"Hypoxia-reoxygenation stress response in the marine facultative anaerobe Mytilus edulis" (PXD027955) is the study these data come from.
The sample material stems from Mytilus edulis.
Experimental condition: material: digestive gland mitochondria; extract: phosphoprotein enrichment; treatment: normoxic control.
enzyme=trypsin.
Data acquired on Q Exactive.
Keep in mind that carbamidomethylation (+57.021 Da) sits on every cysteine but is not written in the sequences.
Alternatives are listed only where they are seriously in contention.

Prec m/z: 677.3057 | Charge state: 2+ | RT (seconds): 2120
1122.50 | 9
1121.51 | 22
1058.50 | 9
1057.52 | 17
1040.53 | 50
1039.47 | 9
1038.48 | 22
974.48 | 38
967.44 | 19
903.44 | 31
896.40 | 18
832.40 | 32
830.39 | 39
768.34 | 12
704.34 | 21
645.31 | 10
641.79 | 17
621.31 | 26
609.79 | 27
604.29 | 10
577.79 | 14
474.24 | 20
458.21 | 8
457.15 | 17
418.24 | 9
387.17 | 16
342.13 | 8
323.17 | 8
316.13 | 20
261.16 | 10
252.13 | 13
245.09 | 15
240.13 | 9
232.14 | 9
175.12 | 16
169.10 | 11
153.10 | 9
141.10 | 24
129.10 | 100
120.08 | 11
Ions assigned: y1 +R = 175.12; y2 +G = 232.14; y5 +GNA = 474.24; y6 +F = 621.31; y7 +M(+15.99) = 768.34; y8 +Q = 896.40; y9 +A = 967.44; y10 +A = 1038.48; y12²⁺ +PM(+15.99) = 641.79; b2 +AP = 169.10; b3 +M(+15.99) = 316.13; b4 +A = 387.17; b5 +A = 458.21; y6-NH3 = 604.29; y7-CH4SO = 704.34; y8-CH4SO = 832.40; y9-CH4SO = 903.44; y10-CH4SO = 974.48; y11-CH4SO = 1121.51; y12-CH4SO²⁺ = 609.79; b3-CH4SO = 252.13; b4-CH4SO = 323.17; a2 = 141.10; prec-CH4SO²⁺ = 645.31; immonium F = 120.08
Assignment: APM(+15.99)AAQM(+15.99)FGNAGR
Posterior probability: 99%
Next best: none
Modified residues: oxidation on M3 and oxidation on M7 | Molecular formula: C55H88N18O18S2 | Mass error: +0.2 ppm | Bonds covered: 10 of 12 | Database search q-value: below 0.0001 | Residues whose order the peaks leave open: G9-A11